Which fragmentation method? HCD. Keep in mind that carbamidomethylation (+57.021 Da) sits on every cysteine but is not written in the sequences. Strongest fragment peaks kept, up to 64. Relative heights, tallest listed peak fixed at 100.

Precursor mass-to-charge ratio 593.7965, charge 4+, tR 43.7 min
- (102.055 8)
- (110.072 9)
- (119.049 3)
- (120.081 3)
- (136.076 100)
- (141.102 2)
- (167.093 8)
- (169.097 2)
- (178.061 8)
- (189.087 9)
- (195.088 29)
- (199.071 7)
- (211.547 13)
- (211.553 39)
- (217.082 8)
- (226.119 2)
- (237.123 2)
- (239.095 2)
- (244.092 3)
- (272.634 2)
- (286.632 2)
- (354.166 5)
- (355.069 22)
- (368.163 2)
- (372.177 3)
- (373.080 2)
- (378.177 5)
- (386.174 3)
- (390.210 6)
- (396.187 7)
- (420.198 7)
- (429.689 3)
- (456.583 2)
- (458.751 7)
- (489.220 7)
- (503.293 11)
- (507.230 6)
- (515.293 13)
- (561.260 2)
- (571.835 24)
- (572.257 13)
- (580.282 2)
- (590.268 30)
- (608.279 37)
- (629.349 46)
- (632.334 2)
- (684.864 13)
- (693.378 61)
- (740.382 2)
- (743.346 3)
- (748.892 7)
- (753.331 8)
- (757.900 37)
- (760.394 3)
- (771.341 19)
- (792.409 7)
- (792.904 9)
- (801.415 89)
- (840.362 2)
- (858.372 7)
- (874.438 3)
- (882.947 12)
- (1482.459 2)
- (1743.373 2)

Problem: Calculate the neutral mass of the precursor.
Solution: Taking the proton mass 1.00728 off the m/z and then multiplying by 4 gives 2371.157 Da.

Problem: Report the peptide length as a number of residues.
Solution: 21 residues in total.

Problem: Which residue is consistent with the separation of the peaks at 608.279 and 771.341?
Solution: The peaks are 163.062 apart, matching tyrosine (Y) with residue mass 163.063.

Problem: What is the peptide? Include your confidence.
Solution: GHPAGSTYSEQDILRQELNTR
Certainty: very strong
Competing matches: none found

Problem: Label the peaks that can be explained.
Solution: {"102.055": "immonium E", "110.072": "immonium H", "136.076": "immonium Y", "141.102": "internal-PA-28", "167.093": "a2", "169.097": "internal-PA", "189.087": "internal-ST", "195.088": "b2", "199.071": "internal-SE-18", "217.082": "internal-SE", "226.119": "internal-PAG", "244.092": "internal-QD", "386.174": "b8^2", "390.210": "y3", "420.198": "b5", "429.689": "b9^2", "458.751": "y7^2", "489.220": "b6-18", "503.293": "y4", "507.230": "b6", "515.293": "y8^2", "571.835": "y9^2", "580.282": "a7", "590.268": "b7-18", "608.279": "b7", "629.349": "y10^2", "632.334": "y5", "684.864": "y11-17^2", "693.378": "y11^2", "743.346": "a8", "748.892": "y12-18^2", "753.331": "b8-18", "757.900": "y12^2", "760.394": "y6", "771.341": "b8", "792.409": "y13-18^2", "792.904": "y13-17^2", "801.415": "y13^2", "840.362": "b9-18", "858.372": "b9", "874.438": "y14-17^2", "882.947": "y14^2"}